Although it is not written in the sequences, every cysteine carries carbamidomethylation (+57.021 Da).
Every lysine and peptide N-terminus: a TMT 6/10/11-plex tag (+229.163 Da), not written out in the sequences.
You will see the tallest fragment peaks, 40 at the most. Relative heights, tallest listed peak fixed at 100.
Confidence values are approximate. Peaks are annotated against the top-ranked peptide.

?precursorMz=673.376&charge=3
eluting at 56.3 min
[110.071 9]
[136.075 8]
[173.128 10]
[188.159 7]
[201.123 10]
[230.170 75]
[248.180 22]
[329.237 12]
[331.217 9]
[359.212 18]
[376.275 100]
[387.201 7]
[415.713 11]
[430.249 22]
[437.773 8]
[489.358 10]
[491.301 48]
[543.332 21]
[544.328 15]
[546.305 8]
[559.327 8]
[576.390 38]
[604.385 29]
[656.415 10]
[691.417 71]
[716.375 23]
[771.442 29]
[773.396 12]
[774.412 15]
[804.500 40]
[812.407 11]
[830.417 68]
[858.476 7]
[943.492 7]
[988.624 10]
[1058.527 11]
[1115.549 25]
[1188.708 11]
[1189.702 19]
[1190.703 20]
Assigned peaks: [(376.275, "y1"), (230.170, "tag ion"), (691.417, "y4"), (830.417, "b8"), (491.301, "y2"), (804.500, "y5"), (604.385, "y3"), (1115.549, "b11"), (716.375, "b6"), (544.328, "b4"), (773.396, "b7"), (329.237, "b1"), (1058.527, "b10"), (1188.708, "y9"), (812.407, "b8-H2O"), (173.128, "IS-CO internal"), (201.123, "IS internal")]
Candidates, best first:
1. VGGTGDGGIDGVISLDK | confident
Formula: C81[13C]8H150N20[15N]2O30 | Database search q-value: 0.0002 | Neutral mass: 2017.106 Da

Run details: Proteolysis was carried out with trypsin.